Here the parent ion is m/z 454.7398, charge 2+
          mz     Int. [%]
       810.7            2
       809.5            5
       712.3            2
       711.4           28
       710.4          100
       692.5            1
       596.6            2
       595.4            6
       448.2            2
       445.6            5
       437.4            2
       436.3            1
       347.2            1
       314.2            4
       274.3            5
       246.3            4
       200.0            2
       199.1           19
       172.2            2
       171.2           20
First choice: VVDFTAEK (99%)
PTMs: none
Calculated mass: 907.4651 Da
Share of listed intensity explained: 89%
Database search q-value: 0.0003
Source protein: Aminopeptidase (HNR31_001884, A0A7W0C037)
Position in protein: 289-296
Species: Thermaerobacillus caldiproteolyticus
Peak identities:
347.2 y3
595.4 y5
710.4 y6
809.5 y7
199.1 b2
314.2 b3
171.2 a2
445.6 precursor-H2O^2
711.4 y6 13C

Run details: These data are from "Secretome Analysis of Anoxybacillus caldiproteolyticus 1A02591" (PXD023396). In terms of species, the sample is from Thermaerobacillus caldiproteolyticus. Digestion of the proteins employed trypsin. MS/MS on LTQ Orbitrap Elite, fragmentation by CID. Fragments were measured at unit resolution, so match them within 0.5 m/z.